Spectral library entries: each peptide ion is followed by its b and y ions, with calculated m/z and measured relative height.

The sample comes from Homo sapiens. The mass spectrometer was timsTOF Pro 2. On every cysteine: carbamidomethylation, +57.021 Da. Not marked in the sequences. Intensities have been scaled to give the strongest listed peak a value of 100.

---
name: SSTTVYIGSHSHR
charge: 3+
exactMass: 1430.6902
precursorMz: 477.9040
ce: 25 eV
mz_array: [478.738, 528.273, 536.269, 578.797, 629.320, 680.322, 793.406, 956.470]
intensity_array: [95.7, 68.1, 91.4, 100.0, 37.1, 73.3, 50.9, 11.2]
ann: ["y8++", "y9++", "y4+", "y10++", "y11++", "y6+", "y7+", "y8+"]

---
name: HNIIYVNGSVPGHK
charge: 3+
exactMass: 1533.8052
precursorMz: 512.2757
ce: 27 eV
mz_array: [365.193, 398.209, 438.246, 478.277, 537.314, 624.346, 641.341, 642.359, 681.368, 740.409, 795.411, 854.452, 894.479, 911.473, 998.505, 1057.542]
intensity_array: [54.2, 100.0, 97.0, 61.7, 45.8, 42.8, 23.9, 33.8, 51.8, 47.3, 40.8, 54.7, 4.5, 34.3, 64.7, 15.9]
ann: ["b3+", "y8++", "y4+", "b4+", "y5+", "y6+", "b5+", "y12++", "y7+", "b6+", "y8+", "b7+", "y9+", "b8+", "b9+", "y10+"]

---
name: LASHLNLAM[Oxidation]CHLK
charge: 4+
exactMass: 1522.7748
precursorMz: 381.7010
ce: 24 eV
mz_array: [409.219, 557.286, 636.346, 704.322, 775.359]
intensity_array: [100.0, 90.3, 86.4, 88.3, 49.5]
ann: ["b4+", "y4+", "b6+", "y5+", "y6+"]